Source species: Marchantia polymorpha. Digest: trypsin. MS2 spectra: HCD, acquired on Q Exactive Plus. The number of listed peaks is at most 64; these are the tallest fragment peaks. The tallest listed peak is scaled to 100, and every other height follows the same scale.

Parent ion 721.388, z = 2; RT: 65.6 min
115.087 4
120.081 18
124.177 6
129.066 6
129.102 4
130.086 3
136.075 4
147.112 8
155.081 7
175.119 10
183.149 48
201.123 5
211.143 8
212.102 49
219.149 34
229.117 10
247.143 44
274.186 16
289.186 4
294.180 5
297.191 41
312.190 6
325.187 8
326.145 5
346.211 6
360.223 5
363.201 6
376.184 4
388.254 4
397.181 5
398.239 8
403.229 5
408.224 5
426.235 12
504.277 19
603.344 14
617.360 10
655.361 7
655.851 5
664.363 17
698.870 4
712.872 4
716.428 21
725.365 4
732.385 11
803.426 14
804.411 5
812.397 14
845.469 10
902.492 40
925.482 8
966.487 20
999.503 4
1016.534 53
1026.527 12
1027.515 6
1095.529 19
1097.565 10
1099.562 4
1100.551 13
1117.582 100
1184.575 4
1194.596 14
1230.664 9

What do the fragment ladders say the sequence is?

The precursor ion at m/z 721.388 carries charge 2+, so its neutral mass is 1440.761 Da.

The y series goes from the C-terminus, and its starting value is water plus a proton (19.018):
y1 175.119: +156.101 = R
y2 274.186: +99.067 = V
y3 403.229: +129.043 = E
y4 504.277: +101.048 = T
y5 603.344: +99.067 = V
y6 716.428: +113.084 = L/I
y7 845.469: +129.041 = E
y8 902.492: +57.023 = G
y9 1016.534: +114.042 = N
y10 1117.582: +101.048 = T
y11 1230.664: +113.082 = L/I
The whole peptide (MH+) lies 211.10 above the last y ion, matching a gap that may be N + P (this step gives no order)

For the b series, read from the N-terminus and start from a proton (1.007):
b 212.102: +211.095 = a gap that may be N + P (this step gives no order)
b 325.187: +113.085 = L/I
b 426.235: +101.048 = T

What the steps support is <gap 211.095>LTNGELVTEVR; they leave the rest open. Any L could be I.

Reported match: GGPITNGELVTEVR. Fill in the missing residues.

211.095 = GGP (calculated 211.096)
Whole peptide: calculated 1440.757 Da, measured 1440.761.

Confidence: near certain, 99%
Fragment assignments:
- int. GP, 155.08
- y1, 175.12
- int. PI-CO, 183.15
- int. VT, 201.12
- int. PI, 211.14
- b3, 212.10
- int. EV, 229.12
- y2, 274.19
- int. PIT-H2O, 294.18
- a4, 297.19
- int. PIT, 312.19
- b4, 325.19
- a5, 398.24
- y3, 403.23
- b5-H2O, 408.22
- b5, 426.24
- y4, 504.28
- y5, 603.34
- y12-H2O^2, 655.36
- y12-NH3^2, 655.85
- y12^2, 664.36
- parent-NH3^2, 712.87
- y6, 716.43
- y7, 845.47
- y8, 902.49
- y9-NH3, 999.50
- y9, 1016.53
- y10-H2O, 1099.56
- y10-NH3, 1100.55
- y10, 1117.58
- y11, 1230.66
Another precursor seems to contribute: AGAGSATLSMAYAAAK (2+), giving b2 129.07, y1 147.11, y3 289.19, y4 360.22, y7 725.37, y8 812.40, y9 925.48, y10 1026.53, y11 1097.57